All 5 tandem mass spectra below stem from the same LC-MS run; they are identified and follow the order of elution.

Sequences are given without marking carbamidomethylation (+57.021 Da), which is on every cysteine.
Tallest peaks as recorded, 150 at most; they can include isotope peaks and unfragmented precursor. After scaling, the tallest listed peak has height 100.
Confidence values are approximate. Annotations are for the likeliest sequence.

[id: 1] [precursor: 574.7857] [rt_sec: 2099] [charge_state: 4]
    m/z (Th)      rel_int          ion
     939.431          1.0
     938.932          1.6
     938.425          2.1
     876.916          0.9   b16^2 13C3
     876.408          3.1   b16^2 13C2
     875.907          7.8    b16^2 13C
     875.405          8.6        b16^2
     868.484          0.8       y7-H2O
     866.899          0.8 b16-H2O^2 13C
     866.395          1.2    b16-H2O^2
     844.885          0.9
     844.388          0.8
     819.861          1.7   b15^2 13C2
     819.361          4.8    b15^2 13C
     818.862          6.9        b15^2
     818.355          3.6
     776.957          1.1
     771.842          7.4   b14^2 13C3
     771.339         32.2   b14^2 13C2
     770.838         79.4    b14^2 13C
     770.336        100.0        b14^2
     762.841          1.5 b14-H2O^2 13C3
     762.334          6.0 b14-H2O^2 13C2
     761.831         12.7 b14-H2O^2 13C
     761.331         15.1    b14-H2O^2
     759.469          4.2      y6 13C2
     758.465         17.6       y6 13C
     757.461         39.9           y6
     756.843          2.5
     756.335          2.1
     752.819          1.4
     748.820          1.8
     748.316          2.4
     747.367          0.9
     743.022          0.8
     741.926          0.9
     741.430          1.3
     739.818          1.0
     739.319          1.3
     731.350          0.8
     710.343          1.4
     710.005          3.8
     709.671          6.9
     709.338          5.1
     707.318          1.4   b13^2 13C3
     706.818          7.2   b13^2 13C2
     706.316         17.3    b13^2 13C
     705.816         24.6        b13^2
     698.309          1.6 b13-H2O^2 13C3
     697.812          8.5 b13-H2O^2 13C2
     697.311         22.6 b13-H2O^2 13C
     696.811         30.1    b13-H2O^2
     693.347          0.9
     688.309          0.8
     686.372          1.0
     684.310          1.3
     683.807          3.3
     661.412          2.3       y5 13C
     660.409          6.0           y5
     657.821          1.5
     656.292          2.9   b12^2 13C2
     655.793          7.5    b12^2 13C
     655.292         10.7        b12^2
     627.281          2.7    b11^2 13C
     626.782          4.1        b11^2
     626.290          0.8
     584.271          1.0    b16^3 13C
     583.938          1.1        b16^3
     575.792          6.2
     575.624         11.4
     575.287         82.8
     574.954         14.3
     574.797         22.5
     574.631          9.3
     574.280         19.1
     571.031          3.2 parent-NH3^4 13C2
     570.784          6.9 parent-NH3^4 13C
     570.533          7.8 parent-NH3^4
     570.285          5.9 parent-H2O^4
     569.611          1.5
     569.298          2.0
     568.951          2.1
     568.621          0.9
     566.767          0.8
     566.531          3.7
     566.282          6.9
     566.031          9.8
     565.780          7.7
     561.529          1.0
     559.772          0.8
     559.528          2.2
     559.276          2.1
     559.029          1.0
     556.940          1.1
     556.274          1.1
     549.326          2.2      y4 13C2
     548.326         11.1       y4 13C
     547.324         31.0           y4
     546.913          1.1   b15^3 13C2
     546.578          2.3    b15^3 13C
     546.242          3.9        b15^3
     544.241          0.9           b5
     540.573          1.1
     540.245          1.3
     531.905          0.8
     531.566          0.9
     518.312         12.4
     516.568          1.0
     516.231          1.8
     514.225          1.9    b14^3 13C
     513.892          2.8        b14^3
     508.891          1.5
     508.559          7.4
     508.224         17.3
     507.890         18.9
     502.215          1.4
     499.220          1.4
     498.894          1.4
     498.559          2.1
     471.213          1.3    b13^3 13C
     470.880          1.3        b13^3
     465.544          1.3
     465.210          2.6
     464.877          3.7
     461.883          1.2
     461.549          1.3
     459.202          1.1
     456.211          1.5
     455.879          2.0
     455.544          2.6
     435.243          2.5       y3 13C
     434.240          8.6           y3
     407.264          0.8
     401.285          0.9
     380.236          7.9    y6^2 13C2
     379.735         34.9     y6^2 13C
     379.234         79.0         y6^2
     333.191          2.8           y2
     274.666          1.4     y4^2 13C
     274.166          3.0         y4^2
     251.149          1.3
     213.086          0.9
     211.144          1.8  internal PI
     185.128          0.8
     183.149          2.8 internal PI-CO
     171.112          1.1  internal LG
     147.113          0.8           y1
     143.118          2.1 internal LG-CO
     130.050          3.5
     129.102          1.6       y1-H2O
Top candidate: KNDGENQEHSLGTEPIITWK, 0.90
Calculated mass: 2295.1131 Da | Precursor mass error: +0.2 ppm | Order taken from the database: K1-E5, N6-L11

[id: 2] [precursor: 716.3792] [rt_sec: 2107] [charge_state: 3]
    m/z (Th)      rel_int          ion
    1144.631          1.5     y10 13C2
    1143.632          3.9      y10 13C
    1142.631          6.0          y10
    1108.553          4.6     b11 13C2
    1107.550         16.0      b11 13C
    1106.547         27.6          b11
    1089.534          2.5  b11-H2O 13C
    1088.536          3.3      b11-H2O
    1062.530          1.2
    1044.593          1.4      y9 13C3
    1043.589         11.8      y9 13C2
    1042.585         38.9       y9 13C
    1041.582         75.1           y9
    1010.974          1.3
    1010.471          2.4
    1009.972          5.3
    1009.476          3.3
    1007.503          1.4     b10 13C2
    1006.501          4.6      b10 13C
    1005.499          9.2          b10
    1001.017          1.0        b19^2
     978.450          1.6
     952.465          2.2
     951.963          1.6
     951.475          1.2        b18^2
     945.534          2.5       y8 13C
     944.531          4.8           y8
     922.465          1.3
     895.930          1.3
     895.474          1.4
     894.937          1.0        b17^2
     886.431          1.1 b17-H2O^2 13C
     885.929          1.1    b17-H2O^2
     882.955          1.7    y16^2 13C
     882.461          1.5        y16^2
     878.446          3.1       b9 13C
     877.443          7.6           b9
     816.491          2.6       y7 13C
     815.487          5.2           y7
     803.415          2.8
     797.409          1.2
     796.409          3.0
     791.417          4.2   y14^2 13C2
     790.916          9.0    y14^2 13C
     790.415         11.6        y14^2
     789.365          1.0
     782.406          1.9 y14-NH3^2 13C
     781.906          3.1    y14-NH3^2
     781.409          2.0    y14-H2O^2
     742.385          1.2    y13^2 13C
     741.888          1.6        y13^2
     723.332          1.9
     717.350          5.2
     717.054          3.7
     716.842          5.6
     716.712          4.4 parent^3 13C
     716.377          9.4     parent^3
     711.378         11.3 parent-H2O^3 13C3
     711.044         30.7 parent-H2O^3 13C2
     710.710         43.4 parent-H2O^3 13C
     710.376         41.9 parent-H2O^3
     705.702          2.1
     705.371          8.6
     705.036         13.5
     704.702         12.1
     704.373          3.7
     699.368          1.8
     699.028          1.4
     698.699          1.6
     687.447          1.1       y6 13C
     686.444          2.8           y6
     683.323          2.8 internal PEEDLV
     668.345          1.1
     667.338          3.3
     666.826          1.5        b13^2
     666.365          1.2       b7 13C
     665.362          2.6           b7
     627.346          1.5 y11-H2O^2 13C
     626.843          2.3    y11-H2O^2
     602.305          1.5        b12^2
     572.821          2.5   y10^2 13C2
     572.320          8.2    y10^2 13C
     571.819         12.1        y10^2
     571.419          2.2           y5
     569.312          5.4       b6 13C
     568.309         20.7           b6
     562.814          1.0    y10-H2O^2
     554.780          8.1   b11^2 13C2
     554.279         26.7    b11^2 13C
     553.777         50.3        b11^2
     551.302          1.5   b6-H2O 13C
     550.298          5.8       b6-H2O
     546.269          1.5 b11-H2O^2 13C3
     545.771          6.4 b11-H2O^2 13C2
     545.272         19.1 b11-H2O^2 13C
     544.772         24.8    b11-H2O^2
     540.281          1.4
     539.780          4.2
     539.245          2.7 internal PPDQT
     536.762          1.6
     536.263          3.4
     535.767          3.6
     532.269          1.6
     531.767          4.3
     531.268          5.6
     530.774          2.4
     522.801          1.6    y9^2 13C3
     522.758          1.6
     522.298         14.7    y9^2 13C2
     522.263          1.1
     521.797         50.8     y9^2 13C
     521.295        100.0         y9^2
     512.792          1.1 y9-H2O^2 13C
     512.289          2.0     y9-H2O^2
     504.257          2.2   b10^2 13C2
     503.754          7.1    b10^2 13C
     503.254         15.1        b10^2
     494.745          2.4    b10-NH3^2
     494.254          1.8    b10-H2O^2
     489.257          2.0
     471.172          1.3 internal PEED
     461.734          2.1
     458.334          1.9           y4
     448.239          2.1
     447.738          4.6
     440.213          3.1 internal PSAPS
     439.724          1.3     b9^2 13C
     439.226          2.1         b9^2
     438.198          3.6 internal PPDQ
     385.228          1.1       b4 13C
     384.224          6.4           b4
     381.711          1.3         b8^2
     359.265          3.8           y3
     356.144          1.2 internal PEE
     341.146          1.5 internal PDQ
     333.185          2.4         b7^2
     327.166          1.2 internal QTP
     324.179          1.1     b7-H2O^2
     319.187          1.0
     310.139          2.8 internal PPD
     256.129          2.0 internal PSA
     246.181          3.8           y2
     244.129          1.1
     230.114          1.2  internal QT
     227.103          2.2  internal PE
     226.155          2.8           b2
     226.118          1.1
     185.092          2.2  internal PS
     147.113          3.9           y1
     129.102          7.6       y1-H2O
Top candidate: KPSAPSPPDQTPEEDLVIVK, 0.99
Calculated mass: 2146.1158 Da | Precursor mass error: +0.0 ppm | Order taken from the database: K1-P2, S3-A4, P5-S6

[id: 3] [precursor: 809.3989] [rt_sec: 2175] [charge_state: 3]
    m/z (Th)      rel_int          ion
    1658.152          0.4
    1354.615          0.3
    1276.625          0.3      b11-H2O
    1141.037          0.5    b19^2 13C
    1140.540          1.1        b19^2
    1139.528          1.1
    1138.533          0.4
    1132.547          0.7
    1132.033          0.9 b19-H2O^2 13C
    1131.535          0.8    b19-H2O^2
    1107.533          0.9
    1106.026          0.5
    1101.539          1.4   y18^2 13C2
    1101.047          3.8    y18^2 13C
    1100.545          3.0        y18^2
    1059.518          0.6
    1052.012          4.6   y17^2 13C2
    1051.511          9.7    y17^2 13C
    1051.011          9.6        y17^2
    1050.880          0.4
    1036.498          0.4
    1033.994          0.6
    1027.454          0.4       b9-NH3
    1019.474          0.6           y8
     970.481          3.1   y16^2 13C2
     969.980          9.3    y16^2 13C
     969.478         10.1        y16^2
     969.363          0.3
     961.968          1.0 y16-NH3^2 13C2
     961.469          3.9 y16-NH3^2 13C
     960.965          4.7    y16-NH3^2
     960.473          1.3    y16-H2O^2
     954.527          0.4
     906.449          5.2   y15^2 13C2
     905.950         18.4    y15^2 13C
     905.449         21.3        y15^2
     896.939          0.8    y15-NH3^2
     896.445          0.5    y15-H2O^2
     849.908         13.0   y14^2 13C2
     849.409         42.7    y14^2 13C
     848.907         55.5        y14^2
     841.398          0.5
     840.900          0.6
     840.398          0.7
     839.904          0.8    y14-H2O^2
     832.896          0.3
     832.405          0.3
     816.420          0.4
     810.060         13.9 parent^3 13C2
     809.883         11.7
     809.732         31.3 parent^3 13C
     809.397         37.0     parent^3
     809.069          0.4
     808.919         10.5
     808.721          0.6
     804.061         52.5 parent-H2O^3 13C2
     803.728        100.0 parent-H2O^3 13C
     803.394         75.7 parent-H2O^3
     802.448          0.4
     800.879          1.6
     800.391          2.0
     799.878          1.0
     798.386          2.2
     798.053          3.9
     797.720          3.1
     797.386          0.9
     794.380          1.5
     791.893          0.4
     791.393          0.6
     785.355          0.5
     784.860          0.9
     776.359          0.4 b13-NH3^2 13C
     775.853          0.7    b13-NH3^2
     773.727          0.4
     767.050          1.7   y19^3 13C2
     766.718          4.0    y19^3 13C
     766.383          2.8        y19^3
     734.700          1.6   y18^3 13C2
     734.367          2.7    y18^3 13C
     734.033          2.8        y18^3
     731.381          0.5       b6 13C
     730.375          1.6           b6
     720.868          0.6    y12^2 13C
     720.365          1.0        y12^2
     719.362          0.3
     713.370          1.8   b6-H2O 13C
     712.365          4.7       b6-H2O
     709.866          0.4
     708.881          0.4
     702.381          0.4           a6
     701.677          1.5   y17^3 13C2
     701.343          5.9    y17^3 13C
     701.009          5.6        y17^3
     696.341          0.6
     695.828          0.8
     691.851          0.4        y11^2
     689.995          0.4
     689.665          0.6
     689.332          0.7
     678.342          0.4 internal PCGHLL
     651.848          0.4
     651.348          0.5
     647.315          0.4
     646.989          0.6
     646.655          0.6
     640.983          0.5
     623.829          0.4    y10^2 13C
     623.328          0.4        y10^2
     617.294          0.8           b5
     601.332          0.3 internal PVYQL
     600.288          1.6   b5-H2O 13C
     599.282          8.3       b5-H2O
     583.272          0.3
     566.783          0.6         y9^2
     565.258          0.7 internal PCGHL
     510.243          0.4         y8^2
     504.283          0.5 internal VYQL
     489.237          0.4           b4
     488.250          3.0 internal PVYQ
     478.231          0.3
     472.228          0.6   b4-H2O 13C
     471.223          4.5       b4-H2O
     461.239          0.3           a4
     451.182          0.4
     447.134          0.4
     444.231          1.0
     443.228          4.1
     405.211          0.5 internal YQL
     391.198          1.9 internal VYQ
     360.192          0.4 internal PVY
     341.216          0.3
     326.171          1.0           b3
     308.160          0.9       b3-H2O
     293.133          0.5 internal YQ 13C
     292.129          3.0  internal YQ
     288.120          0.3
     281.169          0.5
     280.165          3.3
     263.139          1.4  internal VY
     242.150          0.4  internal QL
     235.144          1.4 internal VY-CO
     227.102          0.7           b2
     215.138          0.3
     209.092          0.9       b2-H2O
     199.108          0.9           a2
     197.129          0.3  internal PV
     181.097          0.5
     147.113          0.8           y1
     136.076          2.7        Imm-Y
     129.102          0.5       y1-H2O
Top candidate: EPVYQLPCGHLLCRPCLGEK, 0.90
Calculated mass: 2425.1705 Da | Precursor mass error: +1.8 ppm | Order taken from the database: P7-C8, C13-E19

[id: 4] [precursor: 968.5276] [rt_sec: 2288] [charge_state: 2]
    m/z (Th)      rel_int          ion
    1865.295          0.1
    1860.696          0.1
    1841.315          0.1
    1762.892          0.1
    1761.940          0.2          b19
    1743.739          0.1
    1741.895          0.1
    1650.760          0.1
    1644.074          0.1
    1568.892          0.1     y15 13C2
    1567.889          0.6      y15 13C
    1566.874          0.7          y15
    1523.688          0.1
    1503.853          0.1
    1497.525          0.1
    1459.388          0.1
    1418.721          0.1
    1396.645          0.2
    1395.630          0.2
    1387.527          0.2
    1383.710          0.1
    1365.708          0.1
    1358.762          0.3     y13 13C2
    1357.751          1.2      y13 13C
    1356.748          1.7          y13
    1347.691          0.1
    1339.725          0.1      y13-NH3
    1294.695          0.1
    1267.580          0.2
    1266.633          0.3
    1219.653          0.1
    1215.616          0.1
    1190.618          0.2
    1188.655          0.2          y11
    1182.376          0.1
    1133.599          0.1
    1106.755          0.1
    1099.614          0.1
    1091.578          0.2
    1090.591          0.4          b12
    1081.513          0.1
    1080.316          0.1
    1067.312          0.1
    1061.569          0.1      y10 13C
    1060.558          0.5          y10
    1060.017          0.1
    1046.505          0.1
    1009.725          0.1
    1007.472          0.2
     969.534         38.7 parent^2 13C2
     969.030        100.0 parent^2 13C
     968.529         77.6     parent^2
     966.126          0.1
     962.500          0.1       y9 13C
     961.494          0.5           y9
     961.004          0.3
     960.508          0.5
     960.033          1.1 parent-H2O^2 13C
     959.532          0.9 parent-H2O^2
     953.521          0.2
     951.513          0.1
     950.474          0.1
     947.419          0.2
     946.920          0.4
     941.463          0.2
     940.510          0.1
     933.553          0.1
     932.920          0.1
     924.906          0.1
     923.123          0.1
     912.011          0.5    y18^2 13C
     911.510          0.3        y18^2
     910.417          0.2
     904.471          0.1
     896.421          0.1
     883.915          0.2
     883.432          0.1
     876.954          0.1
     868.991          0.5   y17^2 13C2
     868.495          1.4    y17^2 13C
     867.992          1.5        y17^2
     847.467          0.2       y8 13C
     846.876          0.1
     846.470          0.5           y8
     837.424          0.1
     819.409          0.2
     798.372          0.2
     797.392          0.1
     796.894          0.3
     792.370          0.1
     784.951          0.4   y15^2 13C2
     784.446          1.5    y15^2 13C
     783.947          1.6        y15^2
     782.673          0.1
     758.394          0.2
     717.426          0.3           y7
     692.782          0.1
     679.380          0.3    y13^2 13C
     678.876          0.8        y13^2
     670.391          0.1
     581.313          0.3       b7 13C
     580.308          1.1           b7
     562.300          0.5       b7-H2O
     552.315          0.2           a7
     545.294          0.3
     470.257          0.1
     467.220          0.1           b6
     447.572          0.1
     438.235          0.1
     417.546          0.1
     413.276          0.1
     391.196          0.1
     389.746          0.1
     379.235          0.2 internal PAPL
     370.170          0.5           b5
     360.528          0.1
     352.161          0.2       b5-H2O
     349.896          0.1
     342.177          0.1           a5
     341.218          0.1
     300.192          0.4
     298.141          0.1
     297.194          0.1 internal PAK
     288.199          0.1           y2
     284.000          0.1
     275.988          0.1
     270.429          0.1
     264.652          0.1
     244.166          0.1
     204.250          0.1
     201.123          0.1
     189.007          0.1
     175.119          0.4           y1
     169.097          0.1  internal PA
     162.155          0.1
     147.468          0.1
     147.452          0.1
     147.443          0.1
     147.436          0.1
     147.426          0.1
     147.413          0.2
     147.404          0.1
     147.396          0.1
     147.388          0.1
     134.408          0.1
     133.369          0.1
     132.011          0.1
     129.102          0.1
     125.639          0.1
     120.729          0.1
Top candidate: GGSPAPLPAKVDEATSGLIR, 0.99
Calculated mass: 1935.0425 Da | Precursor mass error: -1.0 ppm | Order taken from the database: P4-A5, P8-A9, A14-L18

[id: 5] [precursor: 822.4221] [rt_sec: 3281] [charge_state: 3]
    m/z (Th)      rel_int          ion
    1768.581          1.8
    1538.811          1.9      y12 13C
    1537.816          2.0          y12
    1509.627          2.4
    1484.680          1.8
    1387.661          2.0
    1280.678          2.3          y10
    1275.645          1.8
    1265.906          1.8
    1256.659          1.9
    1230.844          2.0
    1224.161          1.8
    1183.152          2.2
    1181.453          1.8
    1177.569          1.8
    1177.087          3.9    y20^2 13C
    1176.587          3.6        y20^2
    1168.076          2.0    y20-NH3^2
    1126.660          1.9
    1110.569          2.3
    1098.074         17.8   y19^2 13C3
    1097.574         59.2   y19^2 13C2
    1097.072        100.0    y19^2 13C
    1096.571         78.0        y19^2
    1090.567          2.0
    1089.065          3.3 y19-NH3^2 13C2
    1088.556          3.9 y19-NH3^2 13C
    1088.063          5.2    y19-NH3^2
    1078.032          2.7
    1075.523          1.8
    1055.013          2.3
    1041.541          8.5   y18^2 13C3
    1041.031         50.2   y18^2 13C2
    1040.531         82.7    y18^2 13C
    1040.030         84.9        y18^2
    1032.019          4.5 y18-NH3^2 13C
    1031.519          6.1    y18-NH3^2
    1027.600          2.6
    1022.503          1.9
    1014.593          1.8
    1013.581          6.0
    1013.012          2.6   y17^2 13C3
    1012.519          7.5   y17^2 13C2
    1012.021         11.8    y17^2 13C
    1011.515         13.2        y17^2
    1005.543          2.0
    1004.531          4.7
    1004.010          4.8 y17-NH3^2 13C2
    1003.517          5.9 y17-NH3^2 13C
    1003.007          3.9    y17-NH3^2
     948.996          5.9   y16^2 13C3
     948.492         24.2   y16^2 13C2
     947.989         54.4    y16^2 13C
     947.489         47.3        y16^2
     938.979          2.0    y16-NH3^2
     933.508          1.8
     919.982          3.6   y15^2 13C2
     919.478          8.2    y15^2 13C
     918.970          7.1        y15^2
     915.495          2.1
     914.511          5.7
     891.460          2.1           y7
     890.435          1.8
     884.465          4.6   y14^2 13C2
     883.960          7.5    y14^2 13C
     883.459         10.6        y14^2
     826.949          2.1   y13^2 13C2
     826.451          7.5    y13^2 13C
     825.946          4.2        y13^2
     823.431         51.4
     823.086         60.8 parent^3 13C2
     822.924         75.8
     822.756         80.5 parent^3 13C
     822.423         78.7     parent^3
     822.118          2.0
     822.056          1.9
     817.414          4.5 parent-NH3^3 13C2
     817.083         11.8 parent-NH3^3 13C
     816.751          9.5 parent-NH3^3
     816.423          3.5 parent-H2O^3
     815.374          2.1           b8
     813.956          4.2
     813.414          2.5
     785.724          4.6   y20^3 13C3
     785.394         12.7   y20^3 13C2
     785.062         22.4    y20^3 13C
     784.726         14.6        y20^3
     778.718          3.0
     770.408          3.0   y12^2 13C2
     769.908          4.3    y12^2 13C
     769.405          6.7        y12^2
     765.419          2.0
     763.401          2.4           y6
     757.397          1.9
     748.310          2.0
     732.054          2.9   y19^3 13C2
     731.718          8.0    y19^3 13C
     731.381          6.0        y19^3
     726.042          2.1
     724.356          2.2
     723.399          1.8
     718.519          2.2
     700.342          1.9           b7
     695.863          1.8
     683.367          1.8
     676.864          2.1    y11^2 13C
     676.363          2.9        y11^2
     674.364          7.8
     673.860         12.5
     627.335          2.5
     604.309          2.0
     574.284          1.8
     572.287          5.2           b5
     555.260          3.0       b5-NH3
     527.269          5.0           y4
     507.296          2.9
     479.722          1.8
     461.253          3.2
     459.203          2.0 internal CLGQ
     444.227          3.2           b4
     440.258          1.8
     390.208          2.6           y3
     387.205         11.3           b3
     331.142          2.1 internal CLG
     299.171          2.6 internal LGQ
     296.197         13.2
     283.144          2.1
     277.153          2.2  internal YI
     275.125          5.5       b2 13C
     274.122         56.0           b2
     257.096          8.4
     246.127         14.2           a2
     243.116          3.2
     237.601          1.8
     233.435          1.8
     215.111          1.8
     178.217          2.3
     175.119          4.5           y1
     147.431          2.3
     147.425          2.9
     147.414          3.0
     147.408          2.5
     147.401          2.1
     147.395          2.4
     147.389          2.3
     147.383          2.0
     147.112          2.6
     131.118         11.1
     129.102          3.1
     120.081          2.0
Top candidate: LCLGQGADIWAYILQHVHSQR, 0.99
Calculated mass: 2464.2434 Da | Precursor mass error: +0.4 ppm | Order taken from the database: Y12-L14, H16-V17, S19-Q20

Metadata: Sample details: run type: standard. Which fragmentation method? HCD. Source: synthetic peptides.